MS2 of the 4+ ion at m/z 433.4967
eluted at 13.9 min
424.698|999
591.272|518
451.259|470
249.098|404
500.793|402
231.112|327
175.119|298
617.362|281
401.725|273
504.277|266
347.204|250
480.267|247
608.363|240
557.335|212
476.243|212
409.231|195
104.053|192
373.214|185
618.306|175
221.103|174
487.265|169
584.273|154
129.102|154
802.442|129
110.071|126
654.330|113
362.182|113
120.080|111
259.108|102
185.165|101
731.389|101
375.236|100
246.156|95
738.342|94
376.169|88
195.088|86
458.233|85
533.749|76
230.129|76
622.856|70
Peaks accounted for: 104.053 = M immonium, 110.071 = H immonium, 120.080 = F immonium, 175.119 = y1, 195.088 = GH internal, 373.214 = y6(2+), 376.169 = PFM internal, 401.725 = y7(2+), 409.231 = y3, 451.259 = y8(2+), 480.267 = y4, 487.265 = b4, 500.793 = y9(2+), 557.335 = y10(2+), 608.363 = y5, 618.306 = b5, 622.856 = y11(2+), 731.389 = b6, 802.442 = y7
Candidate sequences:
* NKPFMLVVGHKAPHR | 0.99
Elemental formula: C79H127N25O17S; Monoisotopic mass: 1729.9562 Da; Error: +0.8 ppm; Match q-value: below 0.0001; Precursor neutral mass: 1729.958 Da; Residues the ladder does not order: N1-F4, P13-H14

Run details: The material is from Akkermansia muciniphila ATCC BAA-835. Sample details: strain: MucT (ATCC BAA-835); material: cells; medium: basal medium; treatment: vehicle control; time: 12 h. Digestion of the proteins employed trypsin. Run on Orbitrap Exploris 480, fragmented with HCD.